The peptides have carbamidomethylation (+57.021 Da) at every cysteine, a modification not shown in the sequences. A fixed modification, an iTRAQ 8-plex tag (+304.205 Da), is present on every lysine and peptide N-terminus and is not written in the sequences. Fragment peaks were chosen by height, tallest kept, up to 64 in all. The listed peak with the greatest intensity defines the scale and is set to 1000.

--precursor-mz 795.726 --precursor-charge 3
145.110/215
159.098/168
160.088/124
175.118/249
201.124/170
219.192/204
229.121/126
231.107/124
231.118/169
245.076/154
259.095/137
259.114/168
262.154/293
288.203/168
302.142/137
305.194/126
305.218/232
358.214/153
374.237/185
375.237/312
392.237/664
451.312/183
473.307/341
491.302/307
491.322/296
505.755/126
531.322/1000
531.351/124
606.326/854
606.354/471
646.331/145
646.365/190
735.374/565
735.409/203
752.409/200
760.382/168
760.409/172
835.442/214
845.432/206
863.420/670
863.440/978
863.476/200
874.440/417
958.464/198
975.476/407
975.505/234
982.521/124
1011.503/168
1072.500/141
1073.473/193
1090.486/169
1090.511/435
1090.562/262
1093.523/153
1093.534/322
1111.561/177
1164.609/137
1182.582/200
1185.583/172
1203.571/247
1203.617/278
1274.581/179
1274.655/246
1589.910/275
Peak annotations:
175.118,y1 +R
262.154,y2 +S
375.237,y3 +L
531.322,y5 +GV
760.382,y7 +ND
874.440,y8 +N
975.476,y9 +T
1090.511,y10 +D
1203.617,y11 +L
1274.655,y12 +A
392.237,b1 +S
491.322,b2 +V
735.374,b4 +DE
863.440,b5 +Q
1111.561,b7 +FT
1182.582,b8 +A
358.214,y3-NH3
958.464,y9-NH3
1072.500,y10-H2O
1073.473,y10-NH3
1185.583,y11-H2O
473.307,b2-H2O
845.432,b5-H2O
1093.534,b7-H2O
835.442,a5
201.124,int. LS
245.076,int. DE
Putative peptide: SVDEQFTALDTNNDGVLSR
Confidence: almost certain, 99%
Chemical formula: C93[13C]7H161N28[15N]O38 | Calculated monoisotopic mass: 2384.1763 Da | Intensity explained: 53% | Backbone bonds with an ion: 14 of 18 | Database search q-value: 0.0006

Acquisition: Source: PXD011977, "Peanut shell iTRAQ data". The sample was obtained from Arachis hypogaea. Recorded for this sample: run type: fraction series; material: shell; extract: high-pH reversed-phase peptide fraction; itraq channels: mixed treatment conditions. Digestion was done with trypsin. Mass spectrometer used: TripleTOF 5600.